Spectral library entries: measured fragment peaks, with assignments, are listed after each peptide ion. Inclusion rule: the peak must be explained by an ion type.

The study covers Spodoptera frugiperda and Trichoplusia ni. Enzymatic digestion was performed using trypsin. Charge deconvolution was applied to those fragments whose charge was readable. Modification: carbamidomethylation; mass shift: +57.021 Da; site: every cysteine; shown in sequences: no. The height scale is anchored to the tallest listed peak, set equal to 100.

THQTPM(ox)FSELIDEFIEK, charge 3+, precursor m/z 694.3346
110.071	15	H immonium
120.081	100	F immonium
129.102	22	y1-H2O
130.087	17	y1-NH3
147.113	29	y1
171.113	7	int. TP-CO
181.097	7	int. TP-H2O
199.071	18	int. SE-H2O
199.107	8	int. TP
199.180	15	int. LI-CO
201.123	18	int. ID-CO
207.113	7	int. FS-CO
215.139	12	int. EL-CO
217.082	16	int. SE
227.175	9	int. LI
229.117	12	int. ID
235.106	6	int. FS
239.114	32	b2
243.133	15	int. EL
245.074	19	int. DE
258.145	23	y2-H2O
274.135	9	b5-H2O++
276.155	23	y2
358.160	15	int. IDE
367.171	15	b3
389.240	17	y3
392.144	27	int. DEF
430.192	8	b7++
450.209	9	b4-H2O
468.219	45	b4
505.228	30	int. IDEF
536.310	19	y4
537.278	11	a5
565.273	22	b5
665.353	24	y5
712.308	63	b6
780.376	57	y6
893.463	48	y7
928.400	28	b8-H2O
1006.549	21	y8
1057.438	8	b9-H2O
1075.453	20	b9
ID confidence: 99%

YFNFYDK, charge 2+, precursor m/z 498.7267
120.081	76	F immonium
129.102	12	y1-H2O
130.086	8	y1-NH3
136.076	100	Y immonium
147.113	13	y1
234.124	11	int. FN-CO
244.129	2	y2-H2O
262.118	16	int. FN
262.141	12	y2
283.144	29	a2
311.137	4	b2
408.151	1	b3-NH3
425.204	12	y3
426.164	2	int. FYD
572.270	7	y4
669.287	4	y5-NH3
686.313	8	y5
833.382	6	y6
ID confidence: 99%

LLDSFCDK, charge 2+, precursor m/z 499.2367
120.081	58	F immonium
129.102	25	y1-H2O
130.086	15	y1-NH3
133.043	15	C(cam) immonium
147.113	31	y1
199.181	100	a2
203.066	5	int. DS
227.176	16	b2
262.140	24	y2
276.065	12	int. CD
332.124	21	int. DSF-H2O
350.134	16	int. DSF
404.164	5	y3-H2O
422.172	47	y3
510.164	6	int. DSFC
569.238	17	y4
656.270	32	y5
753.285	11	y6-H2O
771.297	66	y6
884.382	24	y7
ID confidence: 99%

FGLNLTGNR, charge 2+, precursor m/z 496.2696
112.087	4	R-NH3 immonium
120.081	100	F immonium
143.118	10	int. GL-CO
158.092	8	y1-NH3
159.077	4	int. TG
171.112	5	int. GL
175.119	37	y1
177.102	9	a2
187.144	49	int. LT-CO
197.128	4	int. LT-H2O
200.139	7	int. LN-CO
205.097	21	b2
215.139	13	int. LT
228.134	11	int. LN
346.182	15	y3
430.204	4	y4-NH3
447.231	38	y4
560.315	23	y5
657.333	9	y6-NH3
674.357	43	y6
787.442	8	y7
827.435	4	y8-NH3
844.462	22	y8
ID confidence: 99%